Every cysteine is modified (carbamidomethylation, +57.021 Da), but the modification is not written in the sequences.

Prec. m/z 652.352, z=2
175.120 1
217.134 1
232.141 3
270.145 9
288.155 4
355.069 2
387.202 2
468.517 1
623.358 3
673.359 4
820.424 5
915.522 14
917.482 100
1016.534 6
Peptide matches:
1) TSVVPFAALADGR	0.99
Matched intensity: 86%
Bonds covered: 6 of 12
Organism: Chlamydomonas reinhardtii
Order taken from the database: T1-V3, A7-D11
Fragment assignments:
y9	917.48
b3-H2O	270.15
y10	1016.53
y8	820.42
y7	673.36
b3	288.16
y2	232.14
internal PFAA	387.20
y1	175.12

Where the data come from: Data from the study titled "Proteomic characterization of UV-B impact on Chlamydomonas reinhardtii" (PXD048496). The sample was taken from Chlamydomonas reinhardtii. Sample conditions: material: cells, membrane-enriched pellet; treatment: UV-B; time: 16 h; medium: High Salt Medium. Protein digestion was performed with trypsin. Instrument: Q Exactive HF.